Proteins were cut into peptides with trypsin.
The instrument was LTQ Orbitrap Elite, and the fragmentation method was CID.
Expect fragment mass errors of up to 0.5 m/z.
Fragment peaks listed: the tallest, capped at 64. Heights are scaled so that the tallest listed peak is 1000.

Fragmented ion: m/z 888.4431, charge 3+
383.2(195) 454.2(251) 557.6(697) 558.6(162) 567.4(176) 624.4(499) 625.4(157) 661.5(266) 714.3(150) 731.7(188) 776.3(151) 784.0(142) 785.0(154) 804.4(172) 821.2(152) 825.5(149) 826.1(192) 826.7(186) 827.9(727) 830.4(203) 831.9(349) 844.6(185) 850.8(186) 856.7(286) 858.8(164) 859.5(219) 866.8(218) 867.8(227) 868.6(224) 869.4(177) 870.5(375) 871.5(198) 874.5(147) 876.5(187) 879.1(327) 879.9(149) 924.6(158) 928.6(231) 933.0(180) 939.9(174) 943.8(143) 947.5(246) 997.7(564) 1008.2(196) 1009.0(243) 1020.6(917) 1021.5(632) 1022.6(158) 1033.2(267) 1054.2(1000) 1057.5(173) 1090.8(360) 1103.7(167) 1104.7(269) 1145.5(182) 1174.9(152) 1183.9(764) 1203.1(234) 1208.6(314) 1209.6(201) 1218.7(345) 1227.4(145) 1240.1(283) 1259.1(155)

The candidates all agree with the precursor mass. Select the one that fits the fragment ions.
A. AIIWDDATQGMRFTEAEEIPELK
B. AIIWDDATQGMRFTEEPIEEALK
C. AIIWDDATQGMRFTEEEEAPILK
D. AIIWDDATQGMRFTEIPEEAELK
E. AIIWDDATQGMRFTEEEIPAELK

It is E, AIIWDDATQGMRFTEEEIPAELK.

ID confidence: very high
Interpreted peaks:
ion	m/z
y5	557.6
y5+i	558.6
b6	714.3
y12²⁺	731.7
b14²⁺	804.4
y14²⁺	825.5
y8	928.6
b16²⁺	933.0
y16²⁺	939.9
b17²⁺	997.7
y18²⁺	1033.2
b18²⁺	1054.2
y9	1057.5
y19²⁺	1090.8
y20²⁺	1183.9
y21²⁺	1240.1
b22²⁺	1259.1